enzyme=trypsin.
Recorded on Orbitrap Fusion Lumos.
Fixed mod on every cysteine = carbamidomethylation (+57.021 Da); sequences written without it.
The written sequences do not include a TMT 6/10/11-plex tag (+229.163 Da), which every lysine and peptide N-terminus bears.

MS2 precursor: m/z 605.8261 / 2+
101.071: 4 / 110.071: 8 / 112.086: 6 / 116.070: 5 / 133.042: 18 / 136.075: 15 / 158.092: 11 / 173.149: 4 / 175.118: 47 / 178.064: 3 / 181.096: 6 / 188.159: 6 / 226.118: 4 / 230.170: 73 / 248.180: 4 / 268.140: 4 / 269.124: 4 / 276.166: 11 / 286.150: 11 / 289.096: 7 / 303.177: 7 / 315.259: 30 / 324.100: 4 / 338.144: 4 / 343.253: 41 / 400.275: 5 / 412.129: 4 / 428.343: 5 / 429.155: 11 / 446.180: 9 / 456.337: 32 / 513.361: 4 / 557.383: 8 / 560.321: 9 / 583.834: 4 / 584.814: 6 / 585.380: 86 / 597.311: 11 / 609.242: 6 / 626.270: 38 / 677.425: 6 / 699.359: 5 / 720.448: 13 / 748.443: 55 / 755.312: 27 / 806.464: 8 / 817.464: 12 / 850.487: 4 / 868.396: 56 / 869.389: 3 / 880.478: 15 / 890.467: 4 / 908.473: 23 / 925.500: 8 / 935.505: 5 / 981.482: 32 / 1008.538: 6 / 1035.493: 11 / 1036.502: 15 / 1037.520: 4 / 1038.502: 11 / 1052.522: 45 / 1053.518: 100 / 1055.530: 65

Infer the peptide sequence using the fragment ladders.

A neutral mass of 1209.638 Da follows from the precursor at m/z 605.8261 with charge 2+.

y series, C-terminal residue first, counted from water plus a proton (19.018):
y1 175.118: +156.100 = R
y2 303.177: +128.059 = Q
y4 626.270: +323.093 = a gap that could be C(+57.02) + Y
y5 755.312: +129.042 = E
y6 868.396: +113.084 = L/I
End of the y ladder to MH+: 342.25 = L/I with the terminal +229.16

b ions in order from the N-terminus, measured from a proton (1.007):
b1 343.253: +342.246 = L/I with the terminal +229.16
b2 456.337: +113.084 = L/I
b3 585.380: +129.043 = E
b4 748.443: +163.063 = Y
b5 908.473: +160.030 = C(+57.02)
Subtract the last b ion from the whole peptide (MH+, less water): 284.16 = a gap that could be Q + R

We match the spectrum to LIEYCQR, calculated mass 1209.638 Da. Caveat: nothing in these steps tells L from I.

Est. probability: 99%
Peak assignments:
175.118  y1
303.177  y2
626.270  y4
755.312  y5
868.396  y6
343.253  b1
456.337  b2
585.380  b3
748.443  b4
908.473  b5
158.092  y1-NH3
286.150  y2-NH3
446.180  y3-NH3
609.242  y4-NH3
890.467  b5-H2O
315.259  a1
428.343  a2
557.383  a3
720.448  a4
880.478  a5
597.311  parent-NH3^2+
289.096  int(CQ)
324.100  int(YC)
101.071  imm Q
112.086  imm R-NH3
133.042  imm C(cam)
136.075  imm Y
230.170  intact tag